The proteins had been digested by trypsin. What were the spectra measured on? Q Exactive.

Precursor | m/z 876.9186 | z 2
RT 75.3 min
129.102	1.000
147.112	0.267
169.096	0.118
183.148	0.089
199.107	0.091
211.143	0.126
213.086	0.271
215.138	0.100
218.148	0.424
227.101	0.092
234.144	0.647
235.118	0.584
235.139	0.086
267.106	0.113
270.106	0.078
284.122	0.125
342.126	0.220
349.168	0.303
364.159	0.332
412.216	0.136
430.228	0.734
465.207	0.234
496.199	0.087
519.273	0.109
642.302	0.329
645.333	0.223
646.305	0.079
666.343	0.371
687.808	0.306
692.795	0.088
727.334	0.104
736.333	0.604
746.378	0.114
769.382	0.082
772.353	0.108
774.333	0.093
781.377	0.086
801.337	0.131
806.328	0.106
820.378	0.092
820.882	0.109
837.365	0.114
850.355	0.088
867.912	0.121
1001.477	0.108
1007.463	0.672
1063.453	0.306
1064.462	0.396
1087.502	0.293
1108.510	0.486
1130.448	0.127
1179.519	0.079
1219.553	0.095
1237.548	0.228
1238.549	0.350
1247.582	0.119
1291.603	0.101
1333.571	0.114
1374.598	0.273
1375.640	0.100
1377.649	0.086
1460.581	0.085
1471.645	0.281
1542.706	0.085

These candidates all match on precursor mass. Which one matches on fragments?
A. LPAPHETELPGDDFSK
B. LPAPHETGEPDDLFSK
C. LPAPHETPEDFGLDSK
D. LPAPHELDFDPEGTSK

LPAPHETPEDFGLDSK (C). Series b and y, matched ions: 14 for A, 14 for B, 21 for C and 12 for D.

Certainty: 90%
Marked peaks:
129.102,y1-H2O
147.112,y1
169.096,int PA
183.148,a2
199.107,int TP
211.143,b2
227.101,int PE
234.144,y2
235.118,int PH
267.106,int HE
342.126,int PED
349.168,y3
364.159,int PHE
465.207,int PHET
519.273,y5
645.333,b6
646.305,b12++
666.343,y6
687.808,y12++
727.334,y13-H2O++
736.333,y13++
746.378,b7
781.377,y7
820.378,y15++
820.882,y15++ isotope
867.912,p-H2O++
1007.463,y9
1087.502,b10
1108.510,y10
1219.553,y11-H2O
1237.548,y11
1291.603,b12
1374.598,y12
1471.645,y13
1542.706,y14